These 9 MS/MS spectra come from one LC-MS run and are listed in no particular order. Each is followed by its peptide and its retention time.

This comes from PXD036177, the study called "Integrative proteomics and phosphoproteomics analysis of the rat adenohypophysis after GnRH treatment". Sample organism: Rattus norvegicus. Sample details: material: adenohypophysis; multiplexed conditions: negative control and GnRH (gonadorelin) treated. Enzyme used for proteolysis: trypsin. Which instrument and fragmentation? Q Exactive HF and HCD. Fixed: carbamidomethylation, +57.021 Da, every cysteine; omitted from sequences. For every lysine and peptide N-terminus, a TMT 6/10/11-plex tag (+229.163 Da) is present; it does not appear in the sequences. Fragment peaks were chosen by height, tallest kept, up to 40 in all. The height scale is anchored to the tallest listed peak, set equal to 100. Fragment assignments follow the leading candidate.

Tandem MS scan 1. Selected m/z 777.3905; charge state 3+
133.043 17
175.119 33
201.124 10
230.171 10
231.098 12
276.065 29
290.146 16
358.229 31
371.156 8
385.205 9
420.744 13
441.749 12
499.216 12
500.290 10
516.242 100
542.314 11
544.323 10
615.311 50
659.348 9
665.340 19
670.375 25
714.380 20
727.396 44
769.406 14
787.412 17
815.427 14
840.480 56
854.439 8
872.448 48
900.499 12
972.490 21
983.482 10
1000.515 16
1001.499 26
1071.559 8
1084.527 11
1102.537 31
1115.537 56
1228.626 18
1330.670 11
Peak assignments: imm C(cam) at 133.04 | y1 at 175.12 | int(TV) at 201.12 | intact tag at 230.17 | int(TE) at 231.10 | int(CD) at 276.07 | y2 at 290.15 | b1 at 358.23 | y4-17 at 499.22 | y4 at 516.24 | b3 at 542.31 | y5 at 615.31 | b5 at 670.38 | y6 at 714.38 | b6 at 727.40 | y7 at 815.43 | b7 at 840.48 | y8-18 at 854.44 | y8 at 872.45 | b8-17 at 983.48 | b8 at 1000.52 | y9 at 1001.50 | y10-18 at 1084.53 | y10 at 1102.54 | b9 at 1115.54 | b10 at 1228.63
Proposed sequence: QPSGAGLCDITEGTVVPEDR
Match confidence: 99%
Retention time: 40.0 min

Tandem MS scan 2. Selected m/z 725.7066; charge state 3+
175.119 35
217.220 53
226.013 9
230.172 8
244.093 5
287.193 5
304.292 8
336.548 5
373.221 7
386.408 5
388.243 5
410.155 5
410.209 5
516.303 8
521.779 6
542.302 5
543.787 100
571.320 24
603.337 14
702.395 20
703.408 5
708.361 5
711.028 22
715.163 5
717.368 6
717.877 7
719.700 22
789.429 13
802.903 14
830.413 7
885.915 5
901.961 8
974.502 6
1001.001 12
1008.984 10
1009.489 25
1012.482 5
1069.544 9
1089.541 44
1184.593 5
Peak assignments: y1 at 175.12 | intact tag at 230.17 | int(QD) at 244.09 | b1 at 287.19 | y3 at 373.22 | b2 at 388.24 | b3 at 516.30 | y10(2+) at 543.79 | y5 at 571.32 | b4 at 603.34 | b5 at 702.40 | precursor-18(3+) at 719.70 | b6 at 789.43 | b14(2+) at 802.90 | y16(2+) at 830.41 | y17-17(2+) at 885.92 | b16(2+) at 901.96 | b8 at 974.50 | b18(2+) at 1001.00 | y10-17 at 1069.54 | b9 at 1089.54
Proposed sequence: GTQSVSGQDGSSQRPTPTR
Match confidence: 99%
Retention time: 9.8 min

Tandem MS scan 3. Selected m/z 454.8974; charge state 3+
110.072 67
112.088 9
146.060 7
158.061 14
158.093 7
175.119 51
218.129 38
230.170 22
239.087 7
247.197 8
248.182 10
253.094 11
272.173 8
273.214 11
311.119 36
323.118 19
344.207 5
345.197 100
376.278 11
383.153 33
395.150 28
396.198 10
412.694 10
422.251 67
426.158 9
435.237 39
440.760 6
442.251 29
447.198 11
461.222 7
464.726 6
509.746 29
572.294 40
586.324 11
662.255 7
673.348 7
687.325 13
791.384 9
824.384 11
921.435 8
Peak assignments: imm H at 110.07 | imm R-17 at 112.09 | y1-17 at 158.09 | y1 at 175.12 | intact tag at 230.17 | int(HD) at 253.09 | b1 at 345.20 | b5(2+) at 396.20 | y6(2+) at 412.69 | y3 at 435.24 | b2 at 442.25 | int(PPHD) at 447.20 | y7(2+) at 461.22 | b6(2+) at 464.73 | y8(2+) at 509.75 | y4 at 572.29 | y5 at 687.33 | b5 at 791.38 | y6 at 824.38 | y7 at 921.44
Proposed sequence: DPPHDHPYR
Match confidence: 99%
Retention time: 7.9 min

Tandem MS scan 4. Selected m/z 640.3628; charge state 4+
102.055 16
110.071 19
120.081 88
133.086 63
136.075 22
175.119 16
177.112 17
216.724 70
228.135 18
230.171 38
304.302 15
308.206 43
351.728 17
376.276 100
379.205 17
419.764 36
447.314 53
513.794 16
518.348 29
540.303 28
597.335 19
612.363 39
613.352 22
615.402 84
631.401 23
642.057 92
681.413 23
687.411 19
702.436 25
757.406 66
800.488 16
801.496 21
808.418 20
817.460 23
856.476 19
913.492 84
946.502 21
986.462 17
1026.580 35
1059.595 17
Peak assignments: imm E at 102.06 | imm F at 120.08 | int(VAG) at 228.14 | intact tag at 230.17 | y4(2+) at 308.21 | y5(2+) at 351.73 | y1 at 376.28 | y2 at 447.31 | y3 at 518.35 | y4 at 615.40 | y5 at 702.44 | b6 at 757.41 | y6 at 817.46 | b7 at 856.48 | b8 at 913.49 | y7 at 946.50 | b9 at 1026.58 | y8 at 1059.60
Proposed sequence: LAGGNDVGIFVAGVLEDSPAAK
Match confidence: 99%
Retention time: 54.3 min

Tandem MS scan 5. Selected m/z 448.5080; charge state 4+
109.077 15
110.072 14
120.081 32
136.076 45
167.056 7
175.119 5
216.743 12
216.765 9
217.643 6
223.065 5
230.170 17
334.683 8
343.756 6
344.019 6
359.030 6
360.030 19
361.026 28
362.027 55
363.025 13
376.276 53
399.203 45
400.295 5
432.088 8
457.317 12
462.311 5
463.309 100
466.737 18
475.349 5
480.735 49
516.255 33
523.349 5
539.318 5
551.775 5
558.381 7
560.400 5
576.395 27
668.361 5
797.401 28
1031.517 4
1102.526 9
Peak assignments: imm H at 110.07 | imm Y at 136.08 | intact tag at 230.17 | b4(2+) at 334.68 | y1 at 376.28 | b5(2+) at 399.20 | y2 at 463.31 | b6(2+) at 480.74 | b7(2+) at 516.26 | b3 at 539.32 | b8(2+) at 551.78 | y3-18 at 558.38 | y3 at 576.40 | b4 at 668.36 | b5 at 797.40
Proposed sequence: HTAEEYAALLSK
Match confidence: 99%
Retention time: 40.2 min

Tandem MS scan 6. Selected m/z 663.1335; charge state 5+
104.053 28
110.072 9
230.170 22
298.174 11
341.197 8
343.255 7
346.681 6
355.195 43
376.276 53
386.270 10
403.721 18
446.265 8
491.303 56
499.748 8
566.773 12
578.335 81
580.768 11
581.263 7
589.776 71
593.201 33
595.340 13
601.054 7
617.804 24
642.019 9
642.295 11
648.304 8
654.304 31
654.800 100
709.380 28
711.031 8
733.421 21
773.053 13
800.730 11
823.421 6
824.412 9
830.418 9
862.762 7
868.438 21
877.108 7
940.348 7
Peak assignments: imm M at 104.05 | imm H at 110.07 | intact tag at 230.17 | b3(2+) at 298.17 | b1 at 343.26 | b4-17(2+) at 346.68 | b4(2+) at 355.20 | y1 at 376.28 | b5(2+) at 403.72 | y2 at 491.30 | y3 at 578.34 | b3 at 595.34 | b4 at 709.38 | b14(3+) at 711.03 | b16(3+) at 773.05 | y5 at 823.42 | b18(3+) at 830.42 | b19(3+) at 868.44
Proposed sequence: LHDNPLTDENKEHEADTANMSDK
Match confidence: 99%
Retention time: 28.2 min

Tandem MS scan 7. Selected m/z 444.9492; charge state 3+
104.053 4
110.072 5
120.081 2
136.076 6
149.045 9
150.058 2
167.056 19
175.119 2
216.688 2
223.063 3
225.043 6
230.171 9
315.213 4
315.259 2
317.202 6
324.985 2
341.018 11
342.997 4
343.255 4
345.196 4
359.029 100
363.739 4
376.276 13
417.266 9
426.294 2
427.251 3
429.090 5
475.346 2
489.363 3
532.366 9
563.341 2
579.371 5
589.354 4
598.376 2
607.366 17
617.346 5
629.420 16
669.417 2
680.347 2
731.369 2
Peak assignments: imm Y at 136.08 | intact tag at 230.17 | y4(2+) at 315.21 | a1 at 315.26 | b1 at 343.26 | y5(2+) at 363.74 | y1 at 376.28 | b2-18 at 426.29 | y2 at 475.35 | y3 at 532.37 | a3 at 579.37 | b3-18 at 589.35 | b3 at 607.37 | y4 at 629.42
Proposed sequence: ITYPPGVK
Match confidence: 99%
Retention time: 36.6 min

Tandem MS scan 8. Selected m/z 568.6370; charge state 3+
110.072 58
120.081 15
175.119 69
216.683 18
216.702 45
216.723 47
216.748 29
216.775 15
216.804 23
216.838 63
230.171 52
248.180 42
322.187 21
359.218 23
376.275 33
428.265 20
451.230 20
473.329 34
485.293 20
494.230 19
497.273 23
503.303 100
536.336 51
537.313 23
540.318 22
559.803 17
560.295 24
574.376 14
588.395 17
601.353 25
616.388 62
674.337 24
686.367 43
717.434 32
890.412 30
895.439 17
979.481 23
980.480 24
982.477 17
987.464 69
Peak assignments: imm H at 110.07 | imm F at 120.08 | y1 at 175.12 | intact tag at 230.17 | y2 at 322.19 | b3-18 at 485.29 | b3 at 503.30 | y4 at 560.30 | a4 at 588.40 | b4 at 616.39 | y5 at 674.34 | b5 at 717.43 | y7 at 890.41 | y8 at 987.46
Proposed sequence: TATITPSENTHFR
Match confidence: 99%
Retention time: 21.4 min

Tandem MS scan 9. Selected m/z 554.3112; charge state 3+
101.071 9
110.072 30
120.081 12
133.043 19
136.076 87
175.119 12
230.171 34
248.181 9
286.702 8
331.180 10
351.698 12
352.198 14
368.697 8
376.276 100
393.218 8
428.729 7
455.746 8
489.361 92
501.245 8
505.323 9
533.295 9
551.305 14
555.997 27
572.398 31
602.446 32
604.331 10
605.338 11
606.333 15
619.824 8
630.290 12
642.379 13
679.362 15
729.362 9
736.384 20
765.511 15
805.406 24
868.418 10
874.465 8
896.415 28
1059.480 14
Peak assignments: imm Q at 101.07 | imm C(cam) at 133.04 | imm Y at 136.08 | intact tag at 230.17 | y1 at 376.28 | y2 at 489.36 | b3-18 at 533.30 | b3 at 551.31 | y3 at 602.45 | y8(2+) at 606.33 | b4 at 679.36 | b5 at 736.38 | y4 at 765.51 | a6 at 868.42 | b6 at 896.42 | b7 at 1059.48
Proposed sequence: YGTQGCYLLK
Match confidence: 99%
Retention time: 39.8 min